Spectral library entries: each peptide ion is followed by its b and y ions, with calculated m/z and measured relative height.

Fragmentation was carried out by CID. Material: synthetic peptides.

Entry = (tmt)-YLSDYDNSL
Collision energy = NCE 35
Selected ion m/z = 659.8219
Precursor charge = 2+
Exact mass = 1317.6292
219.134 (rel. 22) <y2>
393.234 (rel. 22) <b1>
448.204 (rel. 22) <y4>
506.318 (rel. 44) <b2>
593.350 (rel. 44) <b3>
611.267 (rel. 22) <y5>
708.377 (rel. 56) <b4>
813.326 (rel. 11) <y7>
871.440 (rel. 100) <b5>
986.467 (rel. 56) <b6>
1100.510 (rel. 78) <b7>
$$$$

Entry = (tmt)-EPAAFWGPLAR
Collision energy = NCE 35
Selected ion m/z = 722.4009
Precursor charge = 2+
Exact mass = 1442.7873
359.240 (rel. 43) <y3>
456.293 (rel. 4) <y4>
494.772 (rel. 3) <y9²⁺>
513.314 (rel. 7) <y5>
527.303 (rel. 5) <b3>
543.298 (rel. 3) <y10²⁺>
598.340 (rel. 10) <b4>
699.394 (rel. 9) <y6>
745.408 (rel. 13) <b5>
846.462 (rel. 9) <y7>
917.499 (rel. 5) <y8>
931.488 (rel. 10) <b6>
988.536 (rel. 16) <y9>
1085.589 (rel. 100) <y10>
1198.646 (rel. 3) <b9>
1269.683 (rel. 6) <b10>
$$$$

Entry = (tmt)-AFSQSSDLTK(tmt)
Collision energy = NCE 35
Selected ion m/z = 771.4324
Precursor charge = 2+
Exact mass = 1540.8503
301.207 (rel. 21) <b1>
376.276 (rel. 29) <y1>
448.276 (rel. 25) <b2>
477.323 (rel. 22) <y2>
504.282 (rel. 1) <y7²⁺>
535.308 (rel. 14) <b3>
590.407 (rel. 100) <y3>
663.366 (rel. 25) <b4>
705.434 (rel. 15) <y4>
750.398 (rel. 17) <b5>
792.466 (rel. 18) <y5>
837.430 (rel. 7) <b6>
879.498 (rel. 32) <y6>
952.457 (rel. 99) <b7>
1007.557 (rel. 10) <y7>
1065.541 (rel. 17) <b8>
1094.589 (rel. 34) <y8>
1166.589 (rel. 18) <b9>
1241.657 (rel. 27) <y9>
$$$$

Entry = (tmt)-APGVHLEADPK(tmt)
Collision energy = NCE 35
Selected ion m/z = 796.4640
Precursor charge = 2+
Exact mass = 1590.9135
301.207 (rel. 3) <b1>
376.276 (rel. 5) <y1>
455.282 (rel. 1) <b3>
473.328 (rel. 100) <y2>
519.793 (rel. 1) <y7²⁺>
554.350 (rel. 4) <b4>
588.355 (rel. 2) <y3>
646.364 (rel. 21) <y10²⁺>
659.393 (rel. 2) <y4>
691.409 (rel. 3) <b5>
788.435 (rel. 13) <y5>
804.493 (rel. 1) <b6>
901.519 (rel. 4) <y6>
933.536 (rel. 3) <b7>
1004.573 (rel. 2) <b8>
1038.578 (rel. 3) <y7>
1119.600 (rel. 80) <b9>
1291.721 (rel. 5) <y10>
$$$$

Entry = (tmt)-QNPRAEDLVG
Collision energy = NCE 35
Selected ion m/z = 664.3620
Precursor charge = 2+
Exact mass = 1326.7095
358.229 (rel. 4) <b1>
463.256 (rel. 9) <b6²⁺>
472.272 (rel. 12) <b2>
520.770 (rel. 100) <b7²⁺>
569.324 (rel. 2) <b3>
577.312 (rel. 28) <b8²⁺>
626.846 (rel. 34) <b9²⁺>
725.426 (rel. 1) <b4>
856.452 (rel. 7) <y8>
970.495 (rel. 6) <y9>
1040.532 (rel. 2) <b7>
1153.616 (rel. 5) <b8>
$$$$

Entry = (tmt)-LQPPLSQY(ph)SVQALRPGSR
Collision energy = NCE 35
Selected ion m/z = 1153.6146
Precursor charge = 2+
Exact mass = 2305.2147
343.254 (rel. 20) <b1>
416.225 (rel. 27) <y4>
471.313 (rel. 98) <b2>
492.291 (rel. 2) <y9²⁺>
535.807 (rel. 2) <y10²⁺>
568.366 (rel. 4) <b3>
572.326 (rel. 7) <y5>
657.322 (rel. 2) <y11²⁺>
665.418 (rel. 2) <b4>
685.410 (rel. 6) <y6>
721.351 (rel. 3) <y12²⁺>
756.448 (rel. 11) <y7>
764.867 (rel. 3) <y13²⁺>
778.502 (rel. 25) <b5>
821.409 (rel. 9) <y14²⁺>
865.534 (rel. 9) <b6>
869.935 (rel. 71) <y15²⁺>
884.506 (rel. 14) <y8>
918.462 (rel. 97) <y16²⁺>
946.006 (rel. 11) <b14²⁺>
982.491 (rel. 10) <y17²⁺>
983.574 (rel. 12) <y9>
993.593 (rel. 17) <b7>
994.532 (rel. 12) <b15²⁺>
1023.043 (rel. 8) <b16²⁺>
1066.559 (rel. 20) <b17²⁺>
1070.607 (rel. 15) <y10>
1236.623 (rel. 6) <b8>
1313.636 (rel. 21) <y11>
1323.655 (rel. 5) <b9>
1422.723 (rel. 7) <b10>
1441.695 (rel. 5) <y12>
1528.727 (rel. 20) <y13>
1550.782 (rel. 15) <b11>
1621.819 (rel. 6) <b12>
1641.811 (rel. 4) <y14>
1734.903 (rel. 8) <b13>
1738.864 (rel. 37) <y15>
1835.916 (rel. 100) <y16>
1891.004 (rel. 23) <b14>
1963.975 (rel. 3) <y17>
$$$$

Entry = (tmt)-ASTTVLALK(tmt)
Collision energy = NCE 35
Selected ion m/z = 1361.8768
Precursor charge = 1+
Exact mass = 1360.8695
489.360 (rel. 16) <y2>
560.397 (rel. 18) <y3>
590.335 (rel. 18) <b4>
673.481 (rel. 17) <y4>
689.403 (rel. 40) <b5>
772.549 (rel. 7) <y5>
802.487 (rel. 62) <b6>
873.597 (rel. 100) <y6>
974.645 (rel. 5) <y7>
986.608 (rel. 54) <b8>
1061.677 (rel. 21) <y8>
$$$$

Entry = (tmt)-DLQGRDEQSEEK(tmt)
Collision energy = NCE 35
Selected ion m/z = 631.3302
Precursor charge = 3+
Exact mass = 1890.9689
317.684 (rel. 1) <y3²⁺>
345.197 (rel. 37) <b1>
361.200 (rel. 2) <y4²⁺>
376.276 (rel. 45) <y1>
400.235 (rel. 18) <b5²⁺>
425.229 (rel. 3) <y5²⁺>
458.281 (rel. 77) <b2>
489.751 (rel. 4) <y6²⁺>
505.318 (rel. 56) <y2>
522.270 (rel. 59) <b7²⁺>
586.340 (rel. 45) <b3>
625.315 (rel. 93) <y8²⁺>
634.361 (rel. 3) <y3>
643.361 (rel. 11) <b4>
653.825 (rel. 14) <y9²⁺>
694.336 (rel. 45) <b10²⁺>
717.855 (rel. 7) <y10²⁺>
721.393 (rel. 47) <y4>
758.857 (rel. 40) <b11²⁺>
774.397 (rel. 100) <y11²⁺>
799.462 (rel. 1) <b5>
849.452 (rel. 26) <y5>
914.489 (rel. 9) <b6>
978.494 (rel. 21) <y6>
1043.532 (rel. 3) <b7>
1093.521 (rel. 11) <y7>
1171.590 (rel. 1) <b8>
1387.665 (rel. 3) <b10>
$$$$

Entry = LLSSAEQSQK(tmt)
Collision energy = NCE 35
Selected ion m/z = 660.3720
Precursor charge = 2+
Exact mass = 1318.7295
227.175 (rel. 5) <b2>
314.207 (rel. 6) <b3>
376.276 (rel. 63) <y1>
401.239 (rel. 3) <b4>
424.737 (rel. 2) <y5²⁺>
460.256 (rel. 5) <y6²⁺>
472.277 (rel. 11) <b5>
503.772 (rel. 12) <y7²⁺>
504.334 (rel. 53) <y2>
547.288 (rel. 75) <y8²⁺>
591.366 (rel. 100) <y3>
601.319 (rel. 16) <b6>
603.830 (rel. 10) <y9²⁺>
719.425 (rel. 62) <y4>
729.378 (rel. 23) <b7>
816.410 (rel. 14) <b8>
848.468 (rel. 66) <y5>
919.505 (rel. 19) <y6>
944.468 (rel. 15) <b9>
1006.537 (rel. 12) <y7>
1093.569 (rel. 17) <y8>
$$$$

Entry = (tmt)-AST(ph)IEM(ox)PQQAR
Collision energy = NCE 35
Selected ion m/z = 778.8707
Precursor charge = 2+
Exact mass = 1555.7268
301.207 (rel. 1) <b1>
388.239 (rel. 1) <b2>
569.253 (rel. 2) <b3>
585.255 (rel. 1) <y9²⁺>
599.326 (rel. 13) <y5>
682.337 (rel. 10) <b4>
746.361 (rel. 100) <y6>
811.380 (rel. 9) <b5>
875.404 (rel. 6) <y7>
958.415 (rel. 6) <b6>
988.488 (rel. 13) <y8>
1382.622 (rel. 1) <b10>
$$$$

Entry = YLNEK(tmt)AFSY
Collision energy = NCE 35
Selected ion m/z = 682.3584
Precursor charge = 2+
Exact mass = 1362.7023
269.113 (rel. 14) <y2>
277.155 (rel. 3) <b2>
391.198 (rel. 2) <b3>
416.182 (rel. 7) <y3>
422.742 (rel. 2) <y5²⁺>
439.253 (rel. 1) <b5²⁺>
474.771 (rel. 5) <b6²⁺>
487.219 (rel. 5) <y4>
520.240 (rel. 5) <b4>
544.285 (rel. 9) <y7²⁺>
548.305 (rel. 27) <b7²⁺>
591.821 (rel. 100) <b8²⁺>
600.827 (rel. 24) <y8²⁺>
844.477 (rel. 6) <y5>
877.498 (rel. 15) <b5>
948.535 (rel. 26) <b6>
973.519 (rel. 3) <y6>
1087.562 (rel. 7) <y7>
1095.604 (rel. 22) <b7>
1182.636 (rel. 2) <b8>
$$$$

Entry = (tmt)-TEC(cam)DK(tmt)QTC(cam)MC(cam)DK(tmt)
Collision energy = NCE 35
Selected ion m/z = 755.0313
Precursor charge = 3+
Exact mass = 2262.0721
331.218 (rel. 4) <b1>
376.276 (rel. 44) <y1>
460.260 (rel. 9) <b2>
491.303 (rel. 5) <y2>
546.792 (rel. 7) <b5²⁺>
610.821 (rel. 14) <b6²⁺>
620.291 (rel. 7) <b3>
651.333 (rel. 11) <y3>
661.345 (rel. 12) <b7²⁺>
735.318 (rel. 61) <b4>
741.360 (rel. 9) <b8²⁺>
764.888 (rel. 54) <y8²⁺>
782.374 (rel. 7) <y4>
806.880 (rel. 11) <b9²⁺>
822.401 (rel. 4) <y9²⁺>
886.896 (rel. 5) <b10²⁺>
902.417 (rel. 16) <y10²⁺>
942.404 (rel. 11) <y5>
944.409 (rel. 100) <b11²⁺>
966.938 (rel. 11) <y11²⁺>
1043.452 (rel. 11) <y6>
1171.511 (rel. 4) <y7>
1220.635 (rel. 2) <b6>
$$$$